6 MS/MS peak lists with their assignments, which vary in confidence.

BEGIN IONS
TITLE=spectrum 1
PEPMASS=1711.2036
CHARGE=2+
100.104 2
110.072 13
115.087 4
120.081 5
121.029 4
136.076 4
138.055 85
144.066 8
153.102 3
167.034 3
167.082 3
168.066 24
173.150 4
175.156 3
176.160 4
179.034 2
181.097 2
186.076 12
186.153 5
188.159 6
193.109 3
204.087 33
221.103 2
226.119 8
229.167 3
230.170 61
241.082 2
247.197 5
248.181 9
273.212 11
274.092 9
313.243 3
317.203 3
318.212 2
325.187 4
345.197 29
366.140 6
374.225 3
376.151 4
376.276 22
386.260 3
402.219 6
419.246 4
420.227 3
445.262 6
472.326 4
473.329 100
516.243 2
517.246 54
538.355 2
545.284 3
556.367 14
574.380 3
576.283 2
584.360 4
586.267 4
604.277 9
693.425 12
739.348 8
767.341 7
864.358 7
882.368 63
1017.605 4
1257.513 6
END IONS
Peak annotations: none made
Likeliest peptide: no confident match

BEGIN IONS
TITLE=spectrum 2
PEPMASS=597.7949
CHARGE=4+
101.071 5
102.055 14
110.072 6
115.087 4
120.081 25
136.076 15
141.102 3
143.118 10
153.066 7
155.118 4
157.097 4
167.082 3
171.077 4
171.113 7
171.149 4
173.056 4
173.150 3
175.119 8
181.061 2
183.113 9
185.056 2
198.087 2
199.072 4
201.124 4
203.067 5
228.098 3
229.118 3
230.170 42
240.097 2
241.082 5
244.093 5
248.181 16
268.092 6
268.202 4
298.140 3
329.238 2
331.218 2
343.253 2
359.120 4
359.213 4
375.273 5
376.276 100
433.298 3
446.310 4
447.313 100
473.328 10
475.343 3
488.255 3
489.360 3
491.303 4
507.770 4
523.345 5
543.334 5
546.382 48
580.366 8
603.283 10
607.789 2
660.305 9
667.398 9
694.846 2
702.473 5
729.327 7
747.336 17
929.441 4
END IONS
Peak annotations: imm E (102.055), int(VA-CO) (143.118), int(GV) (157.097), int(VA) (171.113), int(DG) (173.056), int(SL-H2O) (183.113), int(DS-H2O) (185.056), int(SL) (201.124), int(DS) (203.067), int(LD) (229.118), tag ion (230.170), int(DGA) (244.093), a1+ (331.218), int(DGAD) (359.120), b1+ (359.213), y1+ (376.276), y2+ (447.313), b2+ (488.255), y3+ (546.382), b3+ (603.283), b4+ (660.305), y5+ (702.473), b5-H2O+ (729.327), b5+ (747.336), b7-H3PO4+ (929.441)
Likeliest peptide: [+229.1629]-EEDGSLS[+79.9663]LDGADSTGVVAK[+229.1629], moderate, 75%; alternatively [+229.1629]-EEDGSLSLDGADS[+79.9663]TGVVAK[+229.1629], very weak, 10%

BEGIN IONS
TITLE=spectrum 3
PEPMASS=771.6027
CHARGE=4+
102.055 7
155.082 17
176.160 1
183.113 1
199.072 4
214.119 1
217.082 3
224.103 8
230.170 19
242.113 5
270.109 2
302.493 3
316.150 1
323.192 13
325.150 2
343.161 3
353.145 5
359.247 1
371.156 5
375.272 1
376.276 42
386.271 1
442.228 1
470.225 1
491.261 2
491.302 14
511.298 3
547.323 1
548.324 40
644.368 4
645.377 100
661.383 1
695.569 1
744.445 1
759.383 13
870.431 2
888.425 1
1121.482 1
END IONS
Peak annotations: none made
Likeliest peptide: no confident match

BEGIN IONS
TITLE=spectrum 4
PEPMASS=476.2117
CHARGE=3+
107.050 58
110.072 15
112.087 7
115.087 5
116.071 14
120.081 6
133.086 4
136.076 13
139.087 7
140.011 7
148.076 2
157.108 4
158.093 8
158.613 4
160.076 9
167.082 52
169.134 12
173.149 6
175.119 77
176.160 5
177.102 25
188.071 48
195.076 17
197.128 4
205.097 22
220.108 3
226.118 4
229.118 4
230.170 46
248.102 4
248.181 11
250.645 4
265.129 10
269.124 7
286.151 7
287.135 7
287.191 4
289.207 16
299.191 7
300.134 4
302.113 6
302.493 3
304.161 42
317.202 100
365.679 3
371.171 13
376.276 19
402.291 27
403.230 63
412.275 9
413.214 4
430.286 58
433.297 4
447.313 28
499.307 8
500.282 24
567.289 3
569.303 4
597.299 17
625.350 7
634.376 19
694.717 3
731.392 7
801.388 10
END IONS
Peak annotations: imm R-NH3 (112.087), imm Y (136.076), y1-H2O+ (157.108), y1-NH3+ (158.093), int(PV-CO) (169.134), y1+ (175.119), int(PV) (197.128), int(VE) (229.118), tag ion (230.170), y4++ (250.645), y2-H2O+ (286.151), y2-NH3+ (287.135), a1+ (289.207), y2+ (304.161), b1+ (317.202), a2+ (402.291), y3+ (403.230), b2-H2O+ (412.275), b2+ (430.286), b3-H3PO4+ (499.307), y4+ (500.282)
Likeliest peptide: [+229.1629]-SLS[+79.9663]YS[+79.9663]PVER, strong, 90%; alternatively [+229.1629]-SLSY[+79.9663]S[+79.9663]PVER, very weak, 5%

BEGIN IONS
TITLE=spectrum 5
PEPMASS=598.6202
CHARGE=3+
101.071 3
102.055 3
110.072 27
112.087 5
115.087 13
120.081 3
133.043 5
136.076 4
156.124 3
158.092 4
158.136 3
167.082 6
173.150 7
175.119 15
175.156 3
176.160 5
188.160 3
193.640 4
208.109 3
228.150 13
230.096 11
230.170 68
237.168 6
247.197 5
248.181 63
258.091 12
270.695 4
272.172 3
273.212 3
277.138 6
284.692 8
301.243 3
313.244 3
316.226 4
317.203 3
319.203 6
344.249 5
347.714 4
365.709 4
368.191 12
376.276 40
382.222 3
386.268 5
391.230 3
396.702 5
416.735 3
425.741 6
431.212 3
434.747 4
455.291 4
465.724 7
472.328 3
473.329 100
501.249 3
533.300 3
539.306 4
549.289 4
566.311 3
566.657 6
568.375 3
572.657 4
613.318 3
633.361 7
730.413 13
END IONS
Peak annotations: imm R-NH3 (112.087), imm C(cam) (133.043), b1++ (193.640), b2-H3PO4++ (228.150), tag ion (230.170), y2++ (237.168), b2++ (277.138), b3-H3PO4++ (284.692), y4++ (365.709), b4-H3PO4++ (368.191), y1+ (376.276), b1+ (386.268), b5-H3PO4++ (396.702), b2-H3PO4+ (455.291), y2+ (473.329), b3-H3PO4+ (568.375), y3+ (633.361), y4+ (730.413)
Likeliest peptide: [+229.1629]-RS[+79.9663]LS[+79.9663]GSSPC[+57.0215]PK[+229.1629], strong, 95%

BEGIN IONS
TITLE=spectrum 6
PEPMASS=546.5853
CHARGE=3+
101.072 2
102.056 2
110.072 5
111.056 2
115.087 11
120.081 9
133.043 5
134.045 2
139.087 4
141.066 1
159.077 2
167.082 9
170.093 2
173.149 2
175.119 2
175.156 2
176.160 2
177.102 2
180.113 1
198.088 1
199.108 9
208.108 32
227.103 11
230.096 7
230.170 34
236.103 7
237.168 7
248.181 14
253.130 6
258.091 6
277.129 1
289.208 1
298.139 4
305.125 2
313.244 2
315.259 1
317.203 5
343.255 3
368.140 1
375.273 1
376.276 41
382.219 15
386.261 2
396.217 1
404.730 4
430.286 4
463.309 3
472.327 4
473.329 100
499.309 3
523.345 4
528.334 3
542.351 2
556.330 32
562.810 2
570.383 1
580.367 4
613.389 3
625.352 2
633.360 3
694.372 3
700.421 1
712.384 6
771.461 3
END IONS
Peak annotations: imm C(cam) (133.043), int(PC[+57.0215]-CO) (230.096), tag ion (230.170), y2++ (237.168), int(PC[+57.0215]) (258.091), a1+ (289.208), b1+ (317.203), y1+ (376.276), b2+ (430.286), y2+ (473.329), b3-H3PO4+ (499.309), b4-H3PO4+ (556.330), y3+ (633.360)
Likeliest peptide: [+229.1629]-SLS[+79.9663]GSS[+79.9663]PC[+57.0215]PK[+229.1629], moderate, 65%; alternatively [+229.1629]-SLSGS[+79.9663]S[+79.9663]PC[+57.0215]PK[+229.1629], very weak, 25%; alternatively [+229.1629]-SLS[+79.9663]GS[+79.9663]SPC[+57.0215]PK[+229.1629], very weak, 5%

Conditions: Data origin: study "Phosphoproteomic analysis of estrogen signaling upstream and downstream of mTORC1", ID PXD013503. Sample source (organism): Homo sapiens. The study examines how estrogen signaling in breast cancer cells acts upstream and downstream of mTORC1 by comparing phosphoproteomes of cells treated with estrogen alone or with estrogen plus the mTOR inhibitor rapamycin. The samples were TMT-labelled and pooled, and each run holds all conditions mixed. Source instrument: Q Exactive.